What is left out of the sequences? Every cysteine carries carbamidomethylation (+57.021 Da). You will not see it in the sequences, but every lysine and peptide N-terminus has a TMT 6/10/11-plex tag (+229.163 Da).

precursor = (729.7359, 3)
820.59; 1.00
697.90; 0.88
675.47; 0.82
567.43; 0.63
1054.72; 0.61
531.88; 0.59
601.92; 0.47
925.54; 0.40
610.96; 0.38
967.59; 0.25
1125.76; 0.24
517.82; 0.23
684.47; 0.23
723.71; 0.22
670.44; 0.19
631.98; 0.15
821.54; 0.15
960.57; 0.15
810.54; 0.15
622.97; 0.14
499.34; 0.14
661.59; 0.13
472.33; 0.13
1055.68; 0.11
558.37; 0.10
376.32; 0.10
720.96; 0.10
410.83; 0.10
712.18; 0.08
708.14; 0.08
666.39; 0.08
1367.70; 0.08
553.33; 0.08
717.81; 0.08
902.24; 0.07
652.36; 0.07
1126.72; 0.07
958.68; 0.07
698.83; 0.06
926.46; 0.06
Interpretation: QNPQIDHASFPPQLLPR - very high
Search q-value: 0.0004
Protein match: Erbin (ERBIN, Q96RT1)
Protein's organism: Homo sapiens
Measured neutral mass: 2186.186 Da
Order not shown by the fragments: Q1-N2, P3-I5, P11-L14, P16-R17
Explained peaks: 820.59 = y7; 410.83 = y7(2+); 967.59 = y8; 1054.72 = y9; 1125.76 = y10; 631.98 = y11(2+); 472.33 = b2; 810.54 = b5; 925.54 = b6; 531.88 = b7(2+); 567.43 = b8(2+); 1367.70 = b10; 684.47 = b10(2+); 902.24 = b14(2+); 958.68 = b15(2+); 622.97 = y11-H2O(2+); 558.37 = b8-H2O(2+); 601.92 = b9-H2O(2+); 675.47 = b10-H2O(2+); 610.96 = b9(2+) or y16(3+); 821.54 = y7+i; 926.46 = b6+i; 1055.68 = y9+i; 1126.72 = y10+i

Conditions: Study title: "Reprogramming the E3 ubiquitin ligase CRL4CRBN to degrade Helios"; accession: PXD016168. In terms of species, the sample is from Homo sapiens. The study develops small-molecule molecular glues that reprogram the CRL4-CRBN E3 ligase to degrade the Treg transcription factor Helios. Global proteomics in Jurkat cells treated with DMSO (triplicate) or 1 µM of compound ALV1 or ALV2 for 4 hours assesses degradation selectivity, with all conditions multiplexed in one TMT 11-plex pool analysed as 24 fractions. Conditions of this sample: run type: fraction series; strain: Jurkat; material: cells; health: T-cell acute lymphoblastic leukemia cell line; time: 4 hours; tmt channels: vehicle (DMSO) x3, ALV1 1 µM, ALV2 1 µM; fraction: 19. Protease used: trypsin. Instrument and fragmentation method: Orbitrap Fusion Lumos, CID. Fragment tolerance: 0.5 m/z.